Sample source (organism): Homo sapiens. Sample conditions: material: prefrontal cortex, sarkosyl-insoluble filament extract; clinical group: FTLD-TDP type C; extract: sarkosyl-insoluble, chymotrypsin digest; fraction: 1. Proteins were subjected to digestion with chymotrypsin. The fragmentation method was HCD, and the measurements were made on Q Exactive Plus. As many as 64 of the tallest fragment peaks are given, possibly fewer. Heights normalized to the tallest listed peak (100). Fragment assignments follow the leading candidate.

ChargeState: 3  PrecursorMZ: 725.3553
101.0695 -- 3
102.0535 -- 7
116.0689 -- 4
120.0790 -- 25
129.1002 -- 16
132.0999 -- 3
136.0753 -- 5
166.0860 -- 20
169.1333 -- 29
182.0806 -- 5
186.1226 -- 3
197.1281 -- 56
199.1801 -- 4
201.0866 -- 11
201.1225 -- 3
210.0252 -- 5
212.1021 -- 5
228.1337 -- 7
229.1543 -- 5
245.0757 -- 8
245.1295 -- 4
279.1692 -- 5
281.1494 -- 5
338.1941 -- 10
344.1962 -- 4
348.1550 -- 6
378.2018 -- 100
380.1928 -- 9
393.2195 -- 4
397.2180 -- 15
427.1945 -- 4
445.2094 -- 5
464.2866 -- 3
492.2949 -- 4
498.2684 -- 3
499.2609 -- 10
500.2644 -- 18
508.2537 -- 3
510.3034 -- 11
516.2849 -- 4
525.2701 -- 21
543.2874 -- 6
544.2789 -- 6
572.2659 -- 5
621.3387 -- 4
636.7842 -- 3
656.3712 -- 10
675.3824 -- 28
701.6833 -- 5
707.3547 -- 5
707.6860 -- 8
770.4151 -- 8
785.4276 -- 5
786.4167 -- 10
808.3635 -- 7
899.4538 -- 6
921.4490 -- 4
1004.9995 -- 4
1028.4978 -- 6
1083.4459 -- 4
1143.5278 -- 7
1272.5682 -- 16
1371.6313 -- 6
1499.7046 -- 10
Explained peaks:
y1+: 166.0860
y2+: 279.1692
y4+: 464.2866
y6+: 675.3824
y6++: 338.1941
b5+: 543.2874
b6+: 656.3712
b7+: 770.4151
b8+: 899.4538
b9+: 1028.4978
b10+: 1143.5278
b10++: 572.2659
b11+: 1272.5682
b11++: 636.7842
b12+: 1371.6313
b13+: 1499.7046
b18++: 1004.9995
y7-NH3+: 786.4167
y16-H2O++: 921.4490
b4-NH3+: 427.1945
int PNGK: 397.2180
int PNGKI: 510.3034
Q immonium: 101.0695
E immonium: 102.0535
F immonium: 120.0790
Peptide: GTREVLNEEDEVQPNGKIF
Confidence: 0.90
Other candidates: nothing close
Modifications: none | Theoretical neutral mass: 2173.0651 Da | Precursor mass error: -9.7 ppm | Cleavages seen: 12 of 18 | Protein: Fatty acid CoA ligase Acsl3 (ACSL3, O95573) | Position in protein: 106-124 | Organism: Homo sapiens | Observed mass: 2173.044 Da